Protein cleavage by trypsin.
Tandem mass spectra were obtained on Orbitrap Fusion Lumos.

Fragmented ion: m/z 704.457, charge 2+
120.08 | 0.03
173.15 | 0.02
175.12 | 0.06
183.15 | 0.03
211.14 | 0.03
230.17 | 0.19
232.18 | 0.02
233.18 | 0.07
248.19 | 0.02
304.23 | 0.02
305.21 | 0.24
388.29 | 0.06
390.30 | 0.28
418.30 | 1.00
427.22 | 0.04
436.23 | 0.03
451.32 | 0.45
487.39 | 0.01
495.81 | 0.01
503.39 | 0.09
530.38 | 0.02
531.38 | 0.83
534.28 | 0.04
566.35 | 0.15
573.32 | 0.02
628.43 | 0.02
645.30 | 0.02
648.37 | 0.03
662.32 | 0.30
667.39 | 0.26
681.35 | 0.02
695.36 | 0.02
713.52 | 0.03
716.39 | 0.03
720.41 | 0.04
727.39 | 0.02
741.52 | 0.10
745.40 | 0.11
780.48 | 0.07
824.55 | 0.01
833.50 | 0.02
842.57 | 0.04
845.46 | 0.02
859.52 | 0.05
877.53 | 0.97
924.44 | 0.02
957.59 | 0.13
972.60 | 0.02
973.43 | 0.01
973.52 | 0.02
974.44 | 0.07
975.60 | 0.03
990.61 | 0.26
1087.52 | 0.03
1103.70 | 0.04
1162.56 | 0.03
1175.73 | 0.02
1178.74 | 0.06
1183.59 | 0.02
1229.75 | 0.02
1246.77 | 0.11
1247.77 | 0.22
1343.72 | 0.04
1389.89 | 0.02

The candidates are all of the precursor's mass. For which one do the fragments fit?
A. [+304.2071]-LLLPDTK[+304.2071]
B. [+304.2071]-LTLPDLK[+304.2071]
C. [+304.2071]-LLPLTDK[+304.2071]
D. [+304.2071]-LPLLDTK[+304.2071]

Candidate C: [+304.2071]-LLPLTDK[+304.2071]. b and y ions matched in the spectrum: 9 for A, 5 for B, 13 for C and 9 for D.

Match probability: 99%
Fragment ions:
| m/z | ion |
|---|---|
| 451.32 | y1 |
| 566.35 | y2 |
| 667.39 | y3 |
| 780.48 | y4 |
| 877.53 | y5 |
| 990.61 | y6 |
| 495.81 | y6^2+ |
| 418.30 | b1 |
| 531.38 | b2 |
| 628.43 | b3 |
| 741.52 | b4 |
| 842.57 | b5 |
| 957.59 | b6 |
| 859.52 | y5-18 |
| 972.60 | y6-18 |
| 824.55 | b5-18 |
| 390.30 | a1 |
| 503.39 | a2 |
| 713.52 | a4 |
| 183.15 | internal LP-28 |
| 211.14 | internal LP |
| 427.22 | internal PLTD |
| 305.21 | cleaved tag |